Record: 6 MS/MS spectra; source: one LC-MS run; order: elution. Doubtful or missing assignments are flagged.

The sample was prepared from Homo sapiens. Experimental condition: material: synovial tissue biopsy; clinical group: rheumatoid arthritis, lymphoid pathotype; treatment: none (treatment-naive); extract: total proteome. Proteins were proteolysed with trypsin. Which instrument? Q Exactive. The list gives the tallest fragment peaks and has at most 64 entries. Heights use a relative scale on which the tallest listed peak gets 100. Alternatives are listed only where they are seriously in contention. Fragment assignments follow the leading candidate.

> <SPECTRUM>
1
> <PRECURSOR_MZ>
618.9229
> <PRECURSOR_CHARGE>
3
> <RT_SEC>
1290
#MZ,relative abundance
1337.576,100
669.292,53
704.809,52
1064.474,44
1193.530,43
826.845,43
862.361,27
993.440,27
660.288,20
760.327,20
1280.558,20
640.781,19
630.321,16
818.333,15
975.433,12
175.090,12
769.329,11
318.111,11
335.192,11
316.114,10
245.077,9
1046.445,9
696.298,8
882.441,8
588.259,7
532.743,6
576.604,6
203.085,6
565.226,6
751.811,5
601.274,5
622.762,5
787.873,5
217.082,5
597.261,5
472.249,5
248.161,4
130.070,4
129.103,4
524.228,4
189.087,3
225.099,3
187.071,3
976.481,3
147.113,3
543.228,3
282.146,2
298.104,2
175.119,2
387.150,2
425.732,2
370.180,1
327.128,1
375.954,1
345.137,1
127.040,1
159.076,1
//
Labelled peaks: 1337.576 = y13, 669.292 = y13++, 704.809 = y14++, 1064.474 = y10, 1193.530 = y11, 826.845 = y16++, 862.361 = y17++, 993.440 = y9, 660.288 = y13-H2O++, 760.327 = y15-H2O++, 1280.558 = y12, 640.781 = y12++, 630.321 = y6, 818.333 = y16-NH3++, 975.433 = y9-H2O, 175.090 = a2, 769.329 = y15++, 318.111 = b3, 335.192 = y3, 316.114 = ADE internal, 245.077 = DE internal, 696.298 = y14-NH3++, 588.259 = y11-H2O++, 532.743 = y10++, 203.085 = b2, 217.082 = SE internal, 597.261 = y11++, 472.249 = y4, 248.161 = y2, 129.103 = y1-H2O, 524.228 = y10-NH3++, 189.087 = ST internal, 225.099 = HS internal, 187.071 = AD internal, 147.113 = y1, 298.104 = EAD(-h2o) internal, 387.150 = ADEA internal, 159.076 = GT internal
Candidate: MADEAGSEAD(-h2o)HEGTHSTK
Posterior probability: 0.65
Other possibilities: MADEAGSEADHE(-h2o)GTHSTK (prob. 0.25)

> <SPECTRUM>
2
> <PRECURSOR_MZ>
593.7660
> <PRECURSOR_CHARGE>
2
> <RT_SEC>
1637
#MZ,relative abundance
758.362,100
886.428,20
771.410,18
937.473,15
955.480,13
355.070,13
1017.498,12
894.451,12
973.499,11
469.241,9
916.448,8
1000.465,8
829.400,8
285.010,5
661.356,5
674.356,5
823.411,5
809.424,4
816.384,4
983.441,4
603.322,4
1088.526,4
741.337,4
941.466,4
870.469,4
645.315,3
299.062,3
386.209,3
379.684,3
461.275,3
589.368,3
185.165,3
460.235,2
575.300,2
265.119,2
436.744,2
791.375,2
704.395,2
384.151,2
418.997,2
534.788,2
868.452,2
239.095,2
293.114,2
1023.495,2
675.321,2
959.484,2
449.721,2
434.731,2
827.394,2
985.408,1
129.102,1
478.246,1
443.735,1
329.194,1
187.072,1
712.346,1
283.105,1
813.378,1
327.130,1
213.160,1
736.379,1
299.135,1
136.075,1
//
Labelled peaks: 758.362 = y7, 886.428 = y9, 1000.465 = y10, 829.400 = y8, 983.441 = y10-NH3, 741.337 = y7-NH3, 645.315 = y6, 379.684 = y7++, 460.235 = y4, 329.194 = y3, 187.072 = b2, 283.105 = b3-H2O, 299.135 = P(ox)GQ internal
Candidate: GENGAP(ox)GQMGPR
Posterior probability: 0.80

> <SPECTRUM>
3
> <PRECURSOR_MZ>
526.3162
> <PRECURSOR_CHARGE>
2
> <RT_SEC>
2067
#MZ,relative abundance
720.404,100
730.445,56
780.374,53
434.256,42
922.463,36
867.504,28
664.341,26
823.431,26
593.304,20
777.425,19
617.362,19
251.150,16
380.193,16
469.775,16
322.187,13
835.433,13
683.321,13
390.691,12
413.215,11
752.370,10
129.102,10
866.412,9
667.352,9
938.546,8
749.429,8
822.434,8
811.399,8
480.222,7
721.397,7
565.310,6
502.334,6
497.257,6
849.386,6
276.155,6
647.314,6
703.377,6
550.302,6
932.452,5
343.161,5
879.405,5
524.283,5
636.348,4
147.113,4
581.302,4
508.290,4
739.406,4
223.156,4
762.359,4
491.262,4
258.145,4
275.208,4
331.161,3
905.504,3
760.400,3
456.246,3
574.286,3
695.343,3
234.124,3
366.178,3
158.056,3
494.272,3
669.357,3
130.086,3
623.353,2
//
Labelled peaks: 730.445 = y7, 434.256 = y8++, 867.504 = y8, 617.362 = y6, 469.775 = y9++, 322.187 = b3, 129.102 = y1-H2O, 938.546 = y9, 147.113 = y1, 258.145 = y2-NH3, 130.086 = y1-NH3
Candidate: LAHLLASAQK
Posterior probability: 0.80

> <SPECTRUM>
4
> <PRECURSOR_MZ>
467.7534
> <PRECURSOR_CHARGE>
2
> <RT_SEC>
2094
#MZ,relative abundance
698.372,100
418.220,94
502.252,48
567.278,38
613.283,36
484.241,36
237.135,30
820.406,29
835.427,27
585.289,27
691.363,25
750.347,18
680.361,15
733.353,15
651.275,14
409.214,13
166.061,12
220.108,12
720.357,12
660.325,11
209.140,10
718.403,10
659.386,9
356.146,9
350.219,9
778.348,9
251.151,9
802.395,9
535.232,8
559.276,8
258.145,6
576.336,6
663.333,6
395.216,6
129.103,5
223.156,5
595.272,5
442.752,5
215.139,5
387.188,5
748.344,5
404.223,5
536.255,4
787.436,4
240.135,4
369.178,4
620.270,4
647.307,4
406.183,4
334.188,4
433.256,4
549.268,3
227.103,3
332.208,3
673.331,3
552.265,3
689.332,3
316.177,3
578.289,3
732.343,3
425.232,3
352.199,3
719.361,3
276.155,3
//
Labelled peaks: -
Candidate: none found

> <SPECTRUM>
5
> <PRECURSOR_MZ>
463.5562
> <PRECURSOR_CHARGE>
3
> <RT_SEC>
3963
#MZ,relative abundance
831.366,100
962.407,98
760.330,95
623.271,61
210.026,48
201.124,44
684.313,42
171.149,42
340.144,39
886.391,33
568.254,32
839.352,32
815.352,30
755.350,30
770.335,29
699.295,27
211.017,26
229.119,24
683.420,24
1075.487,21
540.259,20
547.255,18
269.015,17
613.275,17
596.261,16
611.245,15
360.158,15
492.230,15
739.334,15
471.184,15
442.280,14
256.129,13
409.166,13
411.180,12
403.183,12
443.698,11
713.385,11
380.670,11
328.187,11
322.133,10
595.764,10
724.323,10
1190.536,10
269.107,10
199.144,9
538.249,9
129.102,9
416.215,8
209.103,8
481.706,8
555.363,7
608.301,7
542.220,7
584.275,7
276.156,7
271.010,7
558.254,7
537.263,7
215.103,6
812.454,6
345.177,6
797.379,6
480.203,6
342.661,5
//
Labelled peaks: 831.366 = y7, 962.407 = y8, 760.330 = y6, 623.271 = y5, 171.149 = a2, 340.144 = MAH internal, 1075.487 = y9, 360.158 = DLM internal, 492.230 = y4, 471.184 = MAHM internal, 411.180 = AHMA internal, 403.183 = y3-H2O, 380.670 = y6++, 328.187 = VDL internal, 595.764 = y10++, 199.144 = b2, 538.249 = y9++, 481.706 = y8++, 345.177 = ASK(cm) internal
Candidate: VVDLMAHMASK(cm)E
Posterior probability: 0.45

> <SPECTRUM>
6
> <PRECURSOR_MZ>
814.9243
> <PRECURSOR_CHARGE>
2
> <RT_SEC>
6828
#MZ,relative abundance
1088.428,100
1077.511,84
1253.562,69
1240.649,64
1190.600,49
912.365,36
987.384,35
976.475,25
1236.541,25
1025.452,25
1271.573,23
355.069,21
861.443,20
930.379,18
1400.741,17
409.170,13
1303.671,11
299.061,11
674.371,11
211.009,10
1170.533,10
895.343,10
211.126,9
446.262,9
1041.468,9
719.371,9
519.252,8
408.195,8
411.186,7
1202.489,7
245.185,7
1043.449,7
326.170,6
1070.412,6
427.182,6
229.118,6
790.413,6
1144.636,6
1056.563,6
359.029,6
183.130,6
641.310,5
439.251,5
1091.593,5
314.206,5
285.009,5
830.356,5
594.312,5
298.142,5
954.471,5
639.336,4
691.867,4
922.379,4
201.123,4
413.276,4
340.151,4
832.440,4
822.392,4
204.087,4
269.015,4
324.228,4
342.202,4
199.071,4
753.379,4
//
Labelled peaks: 1253.562 = b12-H2O, 1190.600 = y11, 1271.573 = b12, 1400.741 = y13, 1170.533 = b11, 1041.468 = b10, 245.185 = y2, 326.170 = DLP internal, 229.118 = b2, 439.251 = b4, 314.206 = a3, 298.142 = PAE internal, 954.471 = b9, 639.336 = b6, 201.123 = a2, 822.392 = b8-H2O, 342.202 = b3, 753.379 = b7
Candidate: IDLPAENSNSETIII
Posterior probability: 0.99